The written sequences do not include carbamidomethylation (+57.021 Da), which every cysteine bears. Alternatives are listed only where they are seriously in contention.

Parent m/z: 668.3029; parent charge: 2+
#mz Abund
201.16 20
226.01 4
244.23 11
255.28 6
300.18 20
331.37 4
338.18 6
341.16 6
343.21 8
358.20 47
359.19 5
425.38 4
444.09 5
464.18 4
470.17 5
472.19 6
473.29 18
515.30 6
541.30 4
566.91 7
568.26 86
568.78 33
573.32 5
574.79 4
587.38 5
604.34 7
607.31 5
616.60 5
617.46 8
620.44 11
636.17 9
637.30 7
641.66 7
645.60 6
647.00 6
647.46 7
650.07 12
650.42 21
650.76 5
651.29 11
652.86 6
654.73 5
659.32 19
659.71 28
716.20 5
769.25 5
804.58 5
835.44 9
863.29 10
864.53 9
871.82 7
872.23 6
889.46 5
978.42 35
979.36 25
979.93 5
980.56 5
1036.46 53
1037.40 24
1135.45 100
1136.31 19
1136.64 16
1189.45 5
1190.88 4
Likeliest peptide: TVVGDDEFDPNK
Match probability: 0.99
Competing matches: none
PTMs: none | Molecular formula: C57H86N14O23 | Bonds covered: 9 of 11 | From protein: Uncharacterized protein (AB1Y20_021734, A0AB34JN27) | Protein's organism: Prymnesium parvum | Measured neutral mass: 1334.591 Da
Annotation:
b2	201.16
y2-NH3	244.23
b3	300.18
y3-NH3	341.16
y3	358.20
y3 isotope	359.19
b5	472.19
y4	473.29
y10++	568.26
b6	587.38
y5	620.44
prec-H2O++	659.32
b7	716.20
a8	835.44
b8	863.29
b9	978.42
y8	979.36
y9	1036.46
y9 isotope	1037.40
y10	1135.45
y10 isotope	1136.31
b11	1189.45

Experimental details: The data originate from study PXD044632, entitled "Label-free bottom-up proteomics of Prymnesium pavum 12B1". Species sampled: Prymnesium parvum. Recorded for this sample: strain: 12B1; material: lyophilized cell pellet; extract: tryptic peptides (urea/SDS lysate). Enzyme: trypsin. Data were collected with CID fragmentation on Orbitrap Fusion. Low-resolution MS/MS; allow 0.5 m/z on fragment masses.